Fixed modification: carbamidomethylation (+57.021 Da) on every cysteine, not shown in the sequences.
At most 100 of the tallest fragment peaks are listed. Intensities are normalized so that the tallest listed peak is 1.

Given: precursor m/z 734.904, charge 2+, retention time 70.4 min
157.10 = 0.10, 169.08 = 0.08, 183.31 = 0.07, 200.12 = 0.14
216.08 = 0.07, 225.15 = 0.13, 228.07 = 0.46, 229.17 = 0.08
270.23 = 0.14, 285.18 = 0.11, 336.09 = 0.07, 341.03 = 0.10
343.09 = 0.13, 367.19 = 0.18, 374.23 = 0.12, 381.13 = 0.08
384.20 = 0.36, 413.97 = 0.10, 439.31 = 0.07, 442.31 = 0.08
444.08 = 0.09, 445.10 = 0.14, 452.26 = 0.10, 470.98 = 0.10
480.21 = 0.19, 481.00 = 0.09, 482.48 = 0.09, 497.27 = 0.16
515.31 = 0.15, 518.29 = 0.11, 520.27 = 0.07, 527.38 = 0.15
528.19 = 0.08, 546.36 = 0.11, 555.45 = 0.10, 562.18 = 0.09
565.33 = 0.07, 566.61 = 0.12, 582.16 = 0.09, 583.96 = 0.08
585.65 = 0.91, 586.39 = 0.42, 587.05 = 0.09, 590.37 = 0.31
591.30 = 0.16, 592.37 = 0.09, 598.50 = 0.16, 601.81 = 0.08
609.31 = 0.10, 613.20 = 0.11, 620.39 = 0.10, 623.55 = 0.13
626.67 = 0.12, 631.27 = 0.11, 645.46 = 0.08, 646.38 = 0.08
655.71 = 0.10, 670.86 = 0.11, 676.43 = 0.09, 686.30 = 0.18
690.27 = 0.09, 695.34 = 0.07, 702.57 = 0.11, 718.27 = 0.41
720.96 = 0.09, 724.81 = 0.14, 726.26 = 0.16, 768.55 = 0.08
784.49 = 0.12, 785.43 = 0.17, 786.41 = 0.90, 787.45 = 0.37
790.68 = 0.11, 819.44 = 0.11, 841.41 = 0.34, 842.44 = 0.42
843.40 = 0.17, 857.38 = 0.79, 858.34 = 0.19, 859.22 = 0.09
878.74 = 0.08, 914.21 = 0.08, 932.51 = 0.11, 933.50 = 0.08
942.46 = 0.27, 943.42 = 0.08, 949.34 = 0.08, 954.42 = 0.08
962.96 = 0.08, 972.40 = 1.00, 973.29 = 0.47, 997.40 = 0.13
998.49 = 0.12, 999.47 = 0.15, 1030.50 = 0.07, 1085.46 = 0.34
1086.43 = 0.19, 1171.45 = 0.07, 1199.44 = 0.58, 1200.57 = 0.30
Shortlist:
1) GVINLDAPVSENLK - secure
Modified residues: none | Elemental formula: C64H109N17O22 | Explained intensity: 39% | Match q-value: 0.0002 | Taxon: Filifactor alocis | Measured neutral mass: 1467.793 Da
Fragment assignments:
* 157.10 = b2
* 270.23 = b3
* 367.19 = b4-NH3
* 374.23 = y3
* 384.20 = b4
* 480.21 = b5-NH3
* 497.27 = b5
* 590.37 = y5
* 591.30 = y5 13C
* 786.41 = y7
* 787.45 = y7 13C
* 857.38 = y8
* 858.34 = y8 13C
* 954.42 = y9-H2O
* 972.40 = y9
* 973.29 = y9 13C
* 1085.46 = y10
* 1086.43 = y10 13C
* 1199.44 = y11
* 1200.57 = y11 13C

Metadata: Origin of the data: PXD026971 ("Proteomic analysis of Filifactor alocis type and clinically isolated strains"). Sample source (organism): Filifactor alocis. The protein sample was treated with trypsin for digestion. The fragmentation method was HCD, and the measurements were made on Orbitrap Fusion. Fragments were measured at unit resolution, so match them within 0.5 m/z.